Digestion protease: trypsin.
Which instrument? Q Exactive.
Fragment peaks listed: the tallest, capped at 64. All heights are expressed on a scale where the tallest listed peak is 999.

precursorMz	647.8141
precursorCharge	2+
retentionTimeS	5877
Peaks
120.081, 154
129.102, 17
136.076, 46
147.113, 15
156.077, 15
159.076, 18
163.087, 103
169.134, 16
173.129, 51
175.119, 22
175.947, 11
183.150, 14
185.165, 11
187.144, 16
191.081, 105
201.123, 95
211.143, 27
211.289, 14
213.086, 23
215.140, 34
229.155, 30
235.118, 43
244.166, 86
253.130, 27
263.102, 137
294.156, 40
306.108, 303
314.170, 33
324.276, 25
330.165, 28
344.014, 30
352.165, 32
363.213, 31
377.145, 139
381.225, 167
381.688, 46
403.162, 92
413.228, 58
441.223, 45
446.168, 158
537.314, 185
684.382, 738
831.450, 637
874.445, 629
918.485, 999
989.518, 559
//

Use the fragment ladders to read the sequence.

Since the precursor at m/z 647.8141 has charge 2+, its neutral mass is 1293.614 Da.

The y ladder begins at 19.018 (water plus a proton) and is read from the C-terminus:
y1 147.113: +128.095 = K
y2 244.166: +97.053 = P
y3 381.225: +137.059 = H
y? 537.314: +156.089 = a gap that fits R, or G + V (order open)
y? 684.382: +147.068 = F
y? 831.450: +147.068 = F
y? 918.485: +87.035 = S
y? 989.518: +71.033 = A
Beyond the last y ion, up to the whole peptide (MH+): 305.10 = residues left unassigned

b ions, from the N-terminus, starting at a proton (1.007):
b1 191.081: +190.074 = F with the terminal +43.01
b2 306.108: +115.027 = D
b3 377.145: +71.037 = A

Sequence with mass gaps: (carb)-FDASFF<gap 156.089>HPK.

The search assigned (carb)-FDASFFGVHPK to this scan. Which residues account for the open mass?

GV accounts for the 156.089 gap (calc. 156.090).
The peptide's calculated mass is 1293.614 Da.

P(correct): 90%
Assignments:
918.485 y8
684.382 y6
831.450 y7
989.518 y9
306.108 b2
537.314 y5
381.225 y3
446.168 b4-H2O
120.081 F immonium
377.145 b3
191.081 b1
163.087 a1
244.166 y2
441.223 internal-FGVH
235.118 internal-HP
294.156 internal-GVH
352.165 internal-FFG
363.213 y3-H2O
159.076 internal-AS
129.102 y1-H2O
147.113 y1